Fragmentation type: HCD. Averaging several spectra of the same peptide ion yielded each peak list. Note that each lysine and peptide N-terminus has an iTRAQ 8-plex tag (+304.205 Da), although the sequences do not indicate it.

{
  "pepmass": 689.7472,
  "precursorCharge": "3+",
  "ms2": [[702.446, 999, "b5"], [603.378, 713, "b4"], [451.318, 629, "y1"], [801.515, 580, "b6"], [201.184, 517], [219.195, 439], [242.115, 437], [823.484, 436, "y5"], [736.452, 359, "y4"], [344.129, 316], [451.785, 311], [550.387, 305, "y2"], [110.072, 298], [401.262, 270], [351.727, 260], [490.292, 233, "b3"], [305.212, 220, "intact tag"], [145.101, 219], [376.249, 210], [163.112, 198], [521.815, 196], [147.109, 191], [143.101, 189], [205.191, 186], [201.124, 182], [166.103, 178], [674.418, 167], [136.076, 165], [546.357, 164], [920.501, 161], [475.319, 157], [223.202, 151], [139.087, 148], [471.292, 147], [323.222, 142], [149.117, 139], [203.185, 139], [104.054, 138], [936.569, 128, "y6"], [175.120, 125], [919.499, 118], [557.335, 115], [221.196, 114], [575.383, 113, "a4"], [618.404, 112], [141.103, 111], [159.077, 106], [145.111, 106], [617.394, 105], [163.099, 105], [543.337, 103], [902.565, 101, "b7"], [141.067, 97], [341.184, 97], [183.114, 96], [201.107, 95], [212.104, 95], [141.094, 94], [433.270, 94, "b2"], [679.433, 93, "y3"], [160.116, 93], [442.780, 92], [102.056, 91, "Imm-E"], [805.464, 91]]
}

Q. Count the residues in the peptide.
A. Residues: 16.

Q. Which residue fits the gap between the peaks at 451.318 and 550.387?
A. The interval measures 99.069 and matches valine (V), residue mass 99.068.

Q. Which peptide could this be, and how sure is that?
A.
1. GAGLVVTGTALSGEVK, 99%

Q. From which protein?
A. Selenocysteine-specific elongation factor (selB, P14081), residues 187 to 202.

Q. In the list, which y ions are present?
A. y1, y2, y3, y4, y5 and y6.

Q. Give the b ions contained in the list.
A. b2, b3, b4, b5, b6 and b7.

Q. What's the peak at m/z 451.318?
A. m/z 451.318 corresponds to y1, i.e. the last residue (K), charge 1+.